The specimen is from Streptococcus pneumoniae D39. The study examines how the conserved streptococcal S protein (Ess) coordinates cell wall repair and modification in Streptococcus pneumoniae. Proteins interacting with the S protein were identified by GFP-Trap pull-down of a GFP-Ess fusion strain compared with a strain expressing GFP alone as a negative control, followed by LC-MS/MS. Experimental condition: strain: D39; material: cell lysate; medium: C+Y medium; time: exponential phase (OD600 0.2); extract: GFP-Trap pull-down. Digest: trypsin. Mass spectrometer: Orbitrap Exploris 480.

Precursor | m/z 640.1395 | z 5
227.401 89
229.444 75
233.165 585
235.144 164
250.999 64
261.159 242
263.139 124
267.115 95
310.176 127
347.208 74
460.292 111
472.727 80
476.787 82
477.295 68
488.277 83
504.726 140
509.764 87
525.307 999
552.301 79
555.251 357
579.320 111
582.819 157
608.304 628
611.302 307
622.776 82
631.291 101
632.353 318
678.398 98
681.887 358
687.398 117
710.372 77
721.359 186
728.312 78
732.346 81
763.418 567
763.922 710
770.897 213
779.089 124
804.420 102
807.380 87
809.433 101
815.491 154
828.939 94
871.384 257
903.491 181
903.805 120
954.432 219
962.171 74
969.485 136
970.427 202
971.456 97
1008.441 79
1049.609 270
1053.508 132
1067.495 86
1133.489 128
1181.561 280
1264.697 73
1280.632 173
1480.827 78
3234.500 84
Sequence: FLGGIEDMPRIPDVMYVVDPHKEQIAVK (confidence 90%)
Modified residues: none | Precursor mass error: +4.7 ppm | Intensity explained: 52% | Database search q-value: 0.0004 | From protein: Small ribosomal subunit protein uS2 (rpsB, Q04HW3) | Residues: 147-174 | Organism: Streptococcus pneumoniae | Stretches of unproven order: F1-L2, G3-I5, E6-D7, M8-D13, E23-K28
Interpreted peaks: 687.398 is y6, 815.491 is y7, 476.787 is y8++, 1049.609 is y9, 525.307 is y9++, 582.819 is y10++, 632.353 is y11++, 681.887 is y12++, 763.418 is y13++, 828.939 is y14++, 903.805 is y23+++, 261.159 is b2, 488.277 is b5, 732.346 is b7, 721.359 is b13++, 770.897 is b14++, 233.165 is a2, 460.292 is a5, 235.144 is int(YV-CO), 263.139 is int(YV), 579.320 is int(PRIPD), 763.922 is y13++ isotope